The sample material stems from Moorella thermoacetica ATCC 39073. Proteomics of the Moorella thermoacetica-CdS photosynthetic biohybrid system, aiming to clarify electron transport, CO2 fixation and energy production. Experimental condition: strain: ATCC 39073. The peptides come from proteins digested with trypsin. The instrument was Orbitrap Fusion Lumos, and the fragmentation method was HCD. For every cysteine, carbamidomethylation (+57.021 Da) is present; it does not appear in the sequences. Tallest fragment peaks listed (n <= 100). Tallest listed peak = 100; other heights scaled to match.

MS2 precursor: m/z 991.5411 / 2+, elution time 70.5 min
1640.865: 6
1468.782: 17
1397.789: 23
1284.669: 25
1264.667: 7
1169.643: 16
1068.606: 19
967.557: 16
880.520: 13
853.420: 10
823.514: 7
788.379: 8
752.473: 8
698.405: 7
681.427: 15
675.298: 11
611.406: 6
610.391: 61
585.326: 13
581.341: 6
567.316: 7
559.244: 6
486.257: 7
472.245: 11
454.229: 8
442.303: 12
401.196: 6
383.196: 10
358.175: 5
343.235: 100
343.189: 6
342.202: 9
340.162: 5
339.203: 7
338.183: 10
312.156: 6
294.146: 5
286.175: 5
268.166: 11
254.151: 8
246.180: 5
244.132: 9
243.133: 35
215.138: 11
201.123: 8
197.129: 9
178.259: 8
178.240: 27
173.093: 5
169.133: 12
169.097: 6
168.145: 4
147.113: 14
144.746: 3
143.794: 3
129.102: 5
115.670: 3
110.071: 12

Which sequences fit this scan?
LEVTAALDTTSGAAAPAVPVK
Assignment confidence: confident

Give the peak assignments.
129.10 (y_1-H2O), 147.11 (y_1), 169.10 (int AP), 169.13 (int VP-CO), 173.09 (int TA), 197.13 (int VP), 201.12 (int VT), 215.14 (a_2), 243.13 (b_2), 246.18 (y_2), 268.17 (int PAV), 339.20 (int APAV), 342.20 (b_3), 343.24 (y_3), 442.30 (y_4), 567.32 (b_6-H2O), 585.33 (b_6), 610.39 (y_6), 681.43 (y_7), 698.41 (b_7), 752.47 (y_8), 823.51 (y_9), 880.52 (y_10), 967.56 (y_11), 1068.61 (y_12), 1169.64 (y_13), 1284.67 (y_14), 1397.79 (y_15), 1468.78 (y_16), 1640.87 (y_18)

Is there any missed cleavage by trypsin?
None present.

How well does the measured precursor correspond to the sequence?
The theoretical value, m/z 991.5439, yields a relative error of -2.8 ppm.